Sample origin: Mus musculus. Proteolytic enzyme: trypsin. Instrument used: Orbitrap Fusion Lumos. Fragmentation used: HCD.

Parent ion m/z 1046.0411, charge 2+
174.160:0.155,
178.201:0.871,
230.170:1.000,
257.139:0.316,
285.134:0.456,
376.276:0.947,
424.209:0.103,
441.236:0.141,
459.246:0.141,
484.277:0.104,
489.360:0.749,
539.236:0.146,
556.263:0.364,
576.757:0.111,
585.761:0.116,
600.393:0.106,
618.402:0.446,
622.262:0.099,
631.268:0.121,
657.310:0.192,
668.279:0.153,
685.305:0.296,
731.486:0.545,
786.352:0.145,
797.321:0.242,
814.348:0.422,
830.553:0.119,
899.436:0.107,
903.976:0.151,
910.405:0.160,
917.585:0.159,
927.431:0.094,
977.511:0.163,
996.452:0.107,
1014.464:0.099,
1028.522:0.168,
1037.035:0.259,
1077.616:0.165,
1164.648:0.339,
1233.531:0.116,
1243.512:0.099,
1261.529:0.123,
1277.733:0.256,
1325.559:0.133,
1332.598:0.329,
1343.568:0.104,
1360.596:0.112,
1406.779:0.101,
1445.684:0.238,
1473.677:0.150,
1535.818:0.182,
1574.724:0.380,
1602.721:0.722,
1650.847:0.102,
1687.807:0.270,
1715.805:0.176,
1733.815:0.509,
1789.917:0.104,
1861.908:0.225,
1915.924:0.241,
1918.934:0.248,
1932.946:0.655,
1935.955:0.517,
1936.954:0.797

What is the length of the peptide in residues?
A total of 15 residues.

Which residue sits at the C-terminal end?
Lysine (K)

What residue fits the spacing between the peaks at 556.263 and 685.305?
A gap of 129.042 fits glutamate (E), residue mass 129.043.

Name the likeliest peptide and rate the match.
HFRDEELSC[Carbamidomethyl]SVLELK[TMT6plex]
Assignment confidence: 99%
Competing matches: -

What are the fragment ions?
376.276 y1 | 489.360 y2 | 618.402 y3 | 731.486 y4 | 830.553 y5 | 917.585 y6 | 1077.616 y7 | 1164.648 y8 | 1277.733 y9 | 1406.779 y10 | 1535.818 y11 | 1650.847 y12 | 903.976 y13²⁺ | 977.511 y14²⁺ | 285.134 b2 | 441.236 b3 | 556.263 b4 | 685.305 b5 | 814.348 b6 | 927.431 b7 | 1014.464 b8 | 1261.529 b10 | 631.268 b10²⁺ | 1360.596 b11 | 1473.677 b12 | 1602.721 b13 | 1715.805 b14 | 600.393 y3-H2O | 1789.917 y13-NH3 | 424.209 b3-NH3 | 539.236 b4-NH3 | 668.279 b5-NH3 | 797.321 b6-NH3 | 910.405 b7-NH3 | 996.452 b8-H2O | 1243.512 b10-H2O | 622.262 b10-H2O²⁺ | 1343.568 b11-NH3 | 257.139 a2 | 657.310 a5 | 786.352 a6 | 899.436 a7 | 1233.531 a10 | 1332.598 a11 | 1445.684 a12 | 1574.724 a13 | 1687.807 a14 | 1037.035 precursor-H2O²⁺ | 230.170 intact tag

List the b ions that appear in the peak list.
b2, b3, b4, b5, b6, b7, b8, b10, b11, b12, b13 and b14.

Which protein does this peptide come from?
Serine protease inhibitor A3K (Serpina3k, P07759), residues 252 to 266 (shared; other genes: 1).